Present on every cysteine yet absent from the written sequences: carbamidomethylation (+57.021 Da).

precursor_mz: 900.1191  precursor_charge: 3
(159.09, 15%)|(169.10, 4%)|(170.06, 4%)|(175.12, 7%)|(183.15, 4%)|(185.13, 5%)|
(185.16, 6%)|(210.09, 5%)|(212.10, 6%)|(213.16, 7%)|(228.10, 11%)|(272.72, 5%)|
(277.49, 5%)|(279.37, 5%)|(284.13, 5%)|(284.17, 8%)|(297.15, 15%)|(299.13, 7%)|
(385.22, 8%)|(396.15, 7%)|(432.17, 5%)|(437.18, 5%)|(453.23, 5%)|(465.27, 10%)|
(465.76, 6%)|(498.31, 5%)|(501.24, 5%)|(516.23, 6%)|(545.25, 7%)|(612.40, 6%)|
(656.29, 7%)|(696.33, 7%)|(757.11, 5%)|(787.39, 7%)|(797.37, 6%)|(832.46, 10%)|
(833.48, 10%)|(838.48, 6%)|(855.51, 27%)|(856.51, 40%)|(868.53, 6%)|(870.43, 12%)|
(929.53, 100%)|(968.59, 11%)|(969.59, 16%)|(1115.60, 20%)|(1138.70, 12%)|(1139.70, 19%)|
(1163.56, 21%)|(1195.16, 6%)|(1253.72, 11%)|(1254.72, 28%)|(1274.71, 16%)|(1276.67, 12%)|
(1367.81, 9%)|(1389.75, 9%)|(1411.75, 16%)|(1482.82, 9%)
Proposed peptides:
  TGSLDEALTPNTSPAQWPGITCLIR, 0.90
Calculated monoisotopic mass: 2697.3432 Da; Precursor error: -2.9 ppm; Matched intensity: 35%; Protein match: DmX-like protein 1 (DMXL1, Q9Y485); Measured neutral mass: 2697.335 Da; Order not shown by the fragments: T1-L8, T9-S13, P14-Q16, G19-I24
Annotation:
(159.09, 15%) [imm W]|(169.10, 4%) [?]|(170.06, 4%) [?]|(175.12, 7%) [y1]|(183.15, 4%) [?]|(185.13, 5%) [?]|
(185.16, 6%) [?]|(210.09, 5%) [?]|(212.10, 6%) [?]|(213.16, 7%) [?]|(228.10, 11%) [b3-H2O]|(272.72, 5%) [?]|
(277.49, 5%) [?]|(279.37, 5%) [?]|(284.13, 5%) [?]|(284.17, 8%) [?]|(297.15, 15%) [int. PAQ]|(299.13, 7%) [?]|
(385.22, 8%) [?]|(396.15, 7%) [?]|(432.17, 5%) [?]|(437.18, 5%) [?]|(453.23, 5%) [?]|(465.27, 10%) [y8²⁺]|
(465.76, 6%) [?]|(498.31, 5%) [?]|(501.24, 5%) [?]|(516.23, 6%) [?]|(545.25, 7%) [?]|(612.40, 6%) [?]|
(656.29, 7%) [b7-H2O]|(696.33, 7%) [?]|(757.11, 5%) [?]|(787.39, 7%) [b8]|(797.37, 6%) [?]|(832.46, 10%) [y7]|
(833.48, 10%) [?]|(838.48, 6%) [?]|(855.51, 27%) [?]|(856.51, 40%) [?]|(868.53, 6%) [?]|(870.43, 12%) [b9-H2O]|
(929.53, 100%) [y8]|(968.59, 11%) [?]|(969.59, 16%) [?]|(1115.60, 20%) [y9]|(1138.70, 12%) [?]|(1139.70, 19%) [?]|
(1163.56, 21%) [?]|(1195.16, 6%) [?]|(1253.72, 11%) [?]|(1254.72, 28%) [?]|(1274.71, 16%) [?]|(1276.67, 12%) [?]|
(1367.81, 9%) [?]|(1389.75, 9%) [?]|(1411.75, 16%) [y12]|(1482.82, 9%) [?]
Further peaks fit a co-eluting peptide: GSTADLDGLLPFLLTHK (2+), giving 284.17 is y2 | 385.22 is y3 | 432.17 is b5 | 498.31 is y4 | 545.25 is b6 | 855.51 is y7 | 968.59 is y8 | 1138.70 is y10 | 1253.72 is y11

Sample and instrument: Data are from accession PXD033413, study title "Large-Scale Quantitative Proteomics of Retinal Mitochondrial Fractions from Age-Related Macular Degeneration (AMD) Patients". The origin of the sample is Homo sapiens. Experimental condition: material: retinal pigment epithelium, organelle-enriched fraction; clinical group: early AMD (Minnesota Grading System stage 2). Cleaved with trypsin. Spectra from Orbitrap Fusion Lumos.